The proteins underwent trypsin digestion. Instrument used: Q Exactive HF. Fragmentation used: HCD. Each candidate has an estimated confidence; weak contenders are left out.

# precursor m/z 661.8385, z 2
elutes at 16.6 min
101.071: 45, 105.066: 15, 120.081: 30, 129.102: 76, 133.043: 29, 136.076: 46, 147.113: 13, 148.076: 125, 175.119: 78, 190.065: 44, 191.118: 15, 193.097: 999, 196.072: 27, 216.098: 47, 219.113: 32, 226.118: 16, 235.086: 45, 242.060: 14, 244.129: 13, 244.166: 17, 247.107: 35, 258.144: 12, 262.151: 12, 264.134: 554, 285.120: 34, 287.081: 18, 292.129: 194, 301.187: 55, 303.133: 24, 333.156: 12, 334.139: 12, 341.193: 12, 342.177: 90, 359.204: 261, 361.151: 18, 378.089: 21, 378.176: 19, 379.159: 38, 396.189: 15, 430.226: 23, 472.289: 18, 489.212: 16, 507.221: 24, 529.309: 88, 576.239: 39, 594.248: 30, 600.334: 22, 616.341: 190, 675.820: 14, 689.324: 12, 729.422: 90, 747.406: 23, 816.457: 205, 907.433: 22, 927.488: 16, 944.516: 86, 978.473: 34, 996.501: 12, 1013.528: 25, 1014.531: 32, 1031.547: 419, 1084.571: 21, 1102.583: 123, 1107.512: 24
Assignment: [Carbamidomethyl]-YASQSISGIPSR (confidence 0.75); or something else (confidence 0.25)
Precursor neutral mass: 1321.662 Da
What each peak is: 101.071 Q immonium; 136.076 Y immonium; 175.119 y1+; 193.097 a1+; 216.098 internal SQ; 258.144 internal ISG; 262.151 y2+; 264.134 a2+; 292.129 b2+; 341.193 y3-H2O+; 342.177 y3-NH3+; 359.204 y3+; 361.151 b3-H2O+; 379.159 b3+; 472.289 y4+; 489.212 b4-H2O+; 507.221 b4+; 529.309 y5+; 576.239 b5-H2O+; 594.248 b5+; 616.341 y6+; 689.324 b6-H2O+; 729.422 y7+; 816.457 y8+; 927.488 y9-NH3+; 944.516 y9+; 1013.528 y10-H2O+; 1031.547 y10+; 1084.571 y11-H2O+; 1102.583 y11+